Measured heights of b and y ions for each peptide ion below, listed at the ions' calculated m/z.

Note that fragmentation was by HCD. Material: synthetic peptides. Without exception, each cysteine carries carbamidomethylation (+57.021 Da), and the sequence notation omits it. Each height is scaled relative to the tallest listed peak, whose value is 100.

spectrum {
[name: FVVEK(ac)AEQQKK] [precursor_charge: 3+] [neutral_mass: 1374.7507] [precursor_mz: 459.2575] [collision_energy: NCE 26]
Mass               RelativeIntensity  Annotation
147.113            3                  y1
247.144            13                 b2
275.208            1                  y2
403.266            1                  y3
451.259            13                 y7(2+)
515.780            13                 y8(2+)
531.325            2                  y4
565.314            100                y9(2+)
614.848            22                 y10(2+)
660.367            5                  y5
731.405            10                 y6
901.510            8                  y7
1030.553           2                  y8
}

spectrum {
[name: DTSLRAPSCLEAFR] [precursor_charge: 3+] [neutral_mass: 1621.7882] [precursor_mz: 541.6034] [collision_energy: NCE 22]
Mass               RelativeIntensity  Annotation
175.119            2                  y1
217.082            23                 b2
318.179            4                  y5(2+)
322.187            2                  y2
371.198            1                  b7(2+)
393.224            10                 y3
398.195            4                  y6(2+)
414.714            2                  b8(2+)
490.237            5                  y8(2+)
494.729            6                  b9(2+)
522.267            23                 y4
525.755            3                  y9(2+)
551.271            5                  b10(2+)
573.299            2                  b5
603.806            11                 y10(2+)
615.793            2                  b11(2+)
635.351            12                 y5
644.336            3                  b6
660.348            17                 y11(2+)
703.864            100                y12(2+)
795.382            3                  y6
828.421            3                  b8
882.414            1                  y7
988.452            4                  b9
}

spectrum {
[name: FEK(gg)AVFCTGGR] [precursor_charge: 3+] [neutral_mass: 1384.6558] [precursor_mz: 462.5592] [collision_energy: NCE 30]
Mass               RelativeIntensity  Annotation
175.119            10                 y1
195.608            3                  y4(2+)
232.140            4                  y2
275.624            9                  y5(2+)
277.118            15                 b2
289.162            44                 y3
295.650            2                  b4(2+)
345.184            2                  b5(2+)
349.158            7                  y6(2+)
390.210            100                y4
418.719            2                  b6(2+)
519.256            10                 b3
550.240            95                 y5
555.280            8                  y9(2+)
590.293            18                 b4
689.362            33                 b5
697.309            48                 y6
796.377            10                 y7
836.430            9                  b6
867.414            8                  y8
}

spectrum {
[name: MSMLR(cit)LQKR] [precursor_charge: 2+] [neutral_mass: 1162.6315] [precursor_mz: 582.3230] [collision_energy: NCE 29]
Mass               RelativeIntensity  Annotation
175.119            47                 y1
219.080            33                 b2
303.214            12                 y2
350.120            40                 b3
407.767            12                 y6(2+)
431.272            28                 y3
463.204            9                  b4
473.287            42                 y7(2+)
516.803            39                 y8(2+)
544.357            100                y4
701.442            54                 y5
814.526            45                 y6
1032.598           12                 y8
}

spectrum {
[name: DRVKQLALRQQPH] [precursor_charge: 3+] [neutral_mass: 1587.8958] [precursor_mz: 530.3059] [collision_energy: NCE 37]
Mass               RelativeIntensity  Annotation
156.077            100                y1
253.130            48                 y2
272.135            7                  b2
314.182            4                  b5(2+)
370.724            7                  b6(2+)
371.204            4                  b3
481.780            2                  y8(2+)
499.299            11                 b4
540.835            15                 b9(2+)
604.865            27                 b10(2+)
609.857            3                  y10(2+)
627.357            7                  b5
665.348            6                  y5
668.894            88                 b11(2+)
717.420            6                  b12(2+)
778.432            11                 y6
849.469            7                  y7
}

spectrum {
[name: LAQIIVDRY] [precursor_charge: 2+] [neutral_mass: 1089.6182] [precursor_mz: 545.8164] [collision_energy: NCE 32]
Mass               RelativeIntensity  Annotation
182.081            19                 y1
185.128            31                 b2
313.187            74                 b3
333.184            6                  y5(2+)
338.182            17                 y2
426.271            15                 b4
453.209            24                 y3
453.756            2                  y7(2+)
539.355            2                  b5
552.278            62                 y4
665.362            100                y5
778.446            60                 y6
906.504            22                 y7
977.541            12                 y8
}

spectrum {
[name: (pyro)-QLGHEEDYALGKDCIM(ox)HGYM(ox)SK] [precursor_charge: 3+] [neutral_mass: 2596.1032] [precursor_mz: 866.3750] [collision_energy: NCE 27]
Mass               RelativeIntensity  Annotation
147.113            19                 y1
234.145            27                 y2
381.180            15                 y3
419.204            94                 b4
548.246            67                 b5
579.741            21                 y9(2+)
601.265            35                 y5
637.254            13                 y10(2+)
677.289            39                 b6
701.302            13                 y11(2+)
720.326            45                 b13(2+)
729.812            30                 y12(2+)
738.324            34                 y6
786.354            30                 y13(2+)
792.316            95                 b7
800.341            21                 b14(2+)
821.873            24                 y14(2+)
885.359            26                 y7
903.405            39                 y15(2+)
955.379            59                 b8
960.918            35                 y16(2+)
998.443            11                 y8
998.930            20                 b17(2+)
1025.439           38                 y17(2+)
1026.416           100                b9
1027.441           33                 b18(2+)
1089.961           49                 y18(2+)
1139.500           49                 b10
1196.522           15                 b11
1273.501           25                 y10
}

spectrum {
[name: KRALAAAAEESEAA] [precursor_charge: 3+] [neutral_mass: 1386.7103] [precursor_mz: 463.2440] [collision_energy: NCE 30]
Mass               RelativeIntensity  Annotation
161.092            87                 y2
290.135            1                  y3
306.203            3                  b6(2+)
341.722            9                  b7(2+)
356.240            3                  b3
377.240            23                 b8(2+)
441.761            61                 b9(2+)
506.283            100                b10(2+)
540.362            12                 b5
549.799            81                 b11(2+)
611.399            19                 b6
614.320            70                 b12(2+)
649.839            13                 b13(2+)
682.436            27                 b7
753.473            32                 b8
882.516            32                 b9
1011.558           21                 b10
1098.590           6                  b11
}

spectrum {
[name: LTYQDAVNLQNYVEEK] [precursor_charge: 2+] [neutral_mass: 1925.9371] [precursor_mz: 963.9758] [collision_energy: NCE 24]
Mass               RelativeIntensity  Annotation
215.139            6                  b2
276.155            13                 y2
405.198            26                 y3
504.266            19                 y4
506.261            3                  b4
621.288            6                  b5
667.330            6                  y5
692.325            13                 b6
775.378            13                 y13(2+)
781.373            19                 y6
791.393            16                 b7
856.910            32                 y14(2+)
905.436            6                  b8
909.431            39                 y7
1018.520           16                 b9
1022.515           26                 y8
1136.558           100                y9
1235.627           45                 y10
1306.664           23                 y11
1421.691           39                 y12
1522.754           3                  b13
1549.749           13                 y13
}

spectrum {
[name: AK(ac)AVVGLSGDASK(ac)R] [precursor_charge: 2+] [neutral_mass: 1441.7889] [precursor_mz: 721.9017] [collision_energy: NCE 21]
Mass               RelativeIntensity  Annotation
175.119            5                  y1
242.150            26                 b2
313.187            38                 b3
341.218            5                  b7(2+)
345.224            3                  y2
412.255            48                 b4
432.257            6                  y3
503.294            6                  y4
511.324            44                 b5
565.812            1                  y11(2+)
568.345            10                 b6
601.330            4                  y12(2+)
618.321            4                  y5
675.342            28                 y6
681.429            27                 b7
686.383            1                  y13(2+)
762.374            50                 y7
768.461            14                 b8
875.458            16                 y8
932.480            100                y9
940.510            2                  b10
1011.547           3                  b11
1031.548           62                 y10
1098.579           1                  b12
1130.616           25                 y11
1201.654           31                 y12
1268.684           1                  b13
}